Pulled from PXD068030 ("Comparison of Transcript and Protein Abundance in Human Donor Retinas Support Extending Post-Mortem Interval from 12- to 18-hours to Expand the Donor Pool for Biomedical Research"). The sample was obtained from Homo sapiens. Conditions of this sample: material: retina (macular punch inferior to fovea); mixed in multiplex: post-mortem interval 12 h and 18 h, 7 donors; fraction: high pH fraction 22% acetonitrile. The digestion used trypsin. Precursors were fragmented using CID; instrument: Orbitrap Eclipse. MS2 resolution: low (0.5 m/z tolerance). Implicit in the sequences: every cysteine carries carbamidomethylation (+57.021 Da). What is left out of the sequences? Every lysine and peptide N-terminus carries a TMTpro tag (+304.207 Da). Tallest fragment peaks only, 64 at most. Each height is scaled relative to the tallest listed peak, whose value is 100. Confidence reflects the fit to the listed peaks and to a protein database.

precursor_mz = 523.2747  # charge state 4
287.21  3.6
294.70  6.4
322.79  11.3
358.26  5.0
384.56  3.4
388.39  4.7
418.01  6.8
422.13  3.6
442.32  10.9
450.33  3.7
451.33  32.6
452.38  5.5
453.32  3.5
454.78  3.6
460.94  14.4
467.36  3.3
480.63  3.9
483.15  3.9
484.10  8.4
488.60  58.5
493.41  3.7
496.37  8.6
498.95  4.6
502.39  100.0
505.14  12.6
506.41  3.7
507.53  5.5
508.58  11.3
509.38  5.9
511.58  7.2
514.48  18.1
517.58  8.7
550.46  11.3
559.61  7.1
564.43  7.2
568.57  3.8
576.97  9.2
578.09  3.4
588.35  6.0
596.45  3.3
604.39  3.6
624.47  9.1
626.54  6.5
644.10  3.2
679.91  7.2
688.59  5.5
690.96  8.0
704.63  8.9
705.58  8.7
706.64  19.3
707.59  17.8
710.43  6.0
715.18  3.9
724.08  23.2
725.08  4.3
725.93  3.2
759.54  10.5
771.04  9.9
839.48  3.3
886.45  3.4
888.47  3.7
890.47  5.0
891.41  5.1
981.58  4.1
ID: HMAAQGDHVECVK
Probability correct: 0.99
Modifications: only the fixed ones
Chemical formula: C76[13C]14H146N22[15N]4O26S2
Precursor error: +0.1 ppm
Share of listed intensity explained: 32%
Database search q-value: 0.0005
Protein match: Ankyrin-2 (ANK2, Q01484)
Location: 337-349
Protein's organism: Homo sapiens
Precursor neutral mass: 2089.070 Da
Order not shown by the fragments: G6-D7
Fragment annotation:
287.21  3.6 <none>
294.70  6.4 <none>
322.79  11.3 <b3++>
358.26  5.0 <none>
384.56  3.4 <none>
388.39  4.7 <none>
418.01  6.8 <none>
422.13  3.6 <none>
442.32  10.9 <b1>
450.33  3.7 <none>
451.33  32.6 <y1>
452.38  5.5 <y1 iso1>
453.32  3.5 <none>
454.78  3.6 <none>
460.94  14.4 <b10+++ or y5-H2O++>
467.36  3.3 <none>
480.63  3.9 <none>
483.15  3.9 <none>
484.10  8.4 <none>
488.60  58.5 <none>
493.41  3.7 <none>
496.37  8.6 <none>
498.95  4.6 <none>
502.39  100.0 <none>
505.14  12.6 <none>
506.41  3.7 <none>
507.53  5.5 <none>
508.58  11.3 <b7++>
509.38  5.9 <none>
511.58  7.2 <none>
514.48  18.1 <b11+++>
517.58  8.7 <none>
550.46  11.3 <y2>
559.61  7.1 <none>
564.43  7.2 <none>
568.57  3.8 <none>
576.97  9.2 <b8++>
578.09  3.4 <none>
588.35  6.0 <none>
596.45  3.3 <none>
604.39  3.6 <none>
624.47  9.1 <y8++>
626.54  6.5 <none>
644.10  3.2 <none>
679.91  7.2 <none>
688.59  5.5 <y9++>
690.96  8.0 <b10++>
704.63  8.9 <none>
705.58  8.7 <none>
706.64  19.3 <none>
707.59  17.8 <none>
710.43  6.0 <y3>
715.18  3.9 <none>
724.08  23.2 <y10++>
725.08  4.3 <none>
725.93  3.2 <none>
759.54  10.5 <y11++>
771.04  9.9 <b11++>
839.48  3.3 <y4>
886.45  3.4 <none>
888.47  3.7 <none>
890.47  5.0 <none>
891.41  5.1 <none>
981.58  4.1 <none>